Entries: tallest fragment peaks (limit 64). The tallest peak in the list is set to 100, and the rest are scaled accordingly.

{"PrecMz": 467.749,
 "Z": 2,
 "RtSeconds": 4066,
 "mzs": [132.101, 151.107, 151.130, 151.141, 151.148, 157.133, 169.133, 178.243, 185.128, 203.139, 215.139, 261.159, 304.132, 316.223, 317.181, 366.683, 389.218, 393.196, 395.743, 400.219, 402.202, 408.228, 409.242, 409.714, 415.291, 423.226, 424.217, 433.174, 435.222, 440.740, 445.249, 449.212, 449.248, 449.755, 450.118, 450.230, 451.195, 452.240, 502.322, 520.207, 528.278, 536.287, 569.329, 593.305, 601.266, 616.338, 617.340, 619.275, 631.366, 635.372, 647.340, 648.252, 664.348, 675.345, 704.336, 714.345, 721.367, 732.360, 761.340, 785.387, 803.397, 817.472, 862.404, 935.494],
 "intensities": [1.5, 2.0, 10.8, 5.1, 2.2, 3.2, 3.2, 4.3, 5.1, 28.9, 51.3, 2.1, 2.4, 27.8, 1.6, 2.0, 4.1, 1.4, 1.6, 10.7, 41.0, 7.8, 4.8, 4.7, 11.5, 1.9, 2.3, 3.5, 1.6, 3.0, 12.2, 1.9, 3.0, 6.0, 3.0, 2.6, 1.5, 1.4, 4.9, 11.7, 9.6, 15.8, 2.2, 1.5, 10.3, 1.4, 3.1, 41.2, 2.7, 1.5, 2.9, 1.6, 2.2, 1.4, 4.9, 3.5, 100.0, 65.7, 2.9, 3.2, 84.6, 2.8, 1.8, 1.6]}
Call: GVM[+15.9949]ESVIAL - confident
Mods: oxidation on M3 | Theoretical neutral mass: 933.4841 Da | Intensity explained: 46% | Cleavages seen: 6 of 8 | Protein's organism: Homo sapiens | Precursor neutral mass: 933.483 Da
Fragment matches: b8 at 803.40 | b7 at 732.36 | b6 at 619.28 | y2 at 203.14 | y3 at 316.22 | b5 at 520.21 | y4 at 415.29 | b6-H2O at 601.27 | y2-H2O at 185.13 | y5 at 502.32 | b4 at 433.17 | b7-H2O at 714.35 | b8-H2O at 785.39 | y6 at 631.37 | b3 at 304.13 | y1 at 132.10

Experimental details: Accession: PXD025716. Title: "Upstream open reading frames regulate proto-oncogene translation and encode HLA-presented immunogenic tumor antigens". Species: Homo sapiens. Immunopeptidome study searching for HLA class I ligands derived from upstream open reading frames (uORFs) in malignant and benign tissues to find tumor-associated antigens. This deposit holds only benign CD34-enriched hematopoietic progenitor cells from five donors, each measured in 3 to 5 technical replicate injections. Protease: none. Precursors were fragmented using CID.